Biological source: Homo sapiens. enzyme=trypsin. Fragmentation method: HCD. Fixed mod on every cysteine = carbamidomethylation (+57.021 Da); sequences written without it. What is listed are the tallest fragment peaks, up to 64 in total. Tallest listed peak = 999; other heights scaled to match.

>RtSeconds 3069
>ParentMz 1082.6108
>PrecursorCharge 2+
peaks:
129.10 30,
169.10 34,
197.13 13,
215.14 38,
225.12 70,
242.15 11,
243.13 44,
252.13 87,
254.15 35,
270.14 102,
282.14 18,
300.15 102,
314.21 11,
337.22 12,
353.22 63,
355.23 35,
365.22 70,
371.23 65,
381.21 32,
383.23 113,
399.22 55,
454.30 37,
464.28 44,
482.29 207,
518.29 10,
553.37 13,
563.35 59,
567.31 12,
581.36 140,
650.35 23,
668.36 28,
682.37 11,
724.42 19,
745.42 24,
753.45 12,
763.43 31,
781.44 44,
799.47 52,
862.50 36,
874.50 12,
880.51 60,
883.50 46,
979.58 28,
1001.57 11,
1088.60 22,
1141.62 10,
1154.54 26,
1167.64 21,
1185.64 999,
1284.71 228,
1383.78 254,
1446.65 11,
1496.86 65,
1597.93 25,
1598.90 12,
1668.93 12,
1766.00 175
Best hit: Q(deam)LGVPATIVVPSTTPALTIER - 0.99
Modified residues: deamidation on Q1; Error: -3.7 ppm; From protein: L-serine dehydratase/L-threonine deaminase (SDS, P20132); Neutral mass: 2163.207 Da; Stretches of unproven order: Q1-L2, P15-L17, T18-R21
Peak annotations: 169.10 -> int. PA, 197.13 -> int. VP, 215.14 -> a2, 225.12 -> b2-H2O, 243.13 -> b2, 252.13 -> int. PAT-H2O, 254.15 -> int. GVP, 270.14 -> int. PAT, 282.14 -> b3-H2O, 300.15 -> b3, 314.21 -> int. TIV, 371.23 -> a4, 381.21 -> b4-H2O, 383.23 -> int. PATI, 399.22 -> b4, 482.29 -> int. PATIV, 518.29 -> y4, 567.31 -> b6, 581.36 -> int. PATIVV, 650.35 -> b7-H2O, 668.36 -> b7, 753.45 -> a8, 763.43 -> b8-H2O, 781.44 -> b8, 799.47 -> y7, 862.50 -> b9-H2O, 874.50 -> y17-H2O 2+, 880.51 -> b9, 883.50 -> y17 2+, 979.58 -> b10, 1001.57 -> y9, 1088.60 -> y10, 1167.64 -> y11-H2O, 1185.64 -> y11, 1284.71 -> y12, 1383.78 -> y13, 1496.86 -> y14, 1597.93 -> y15, 1668.93 -> y16, 1766.00 -> y17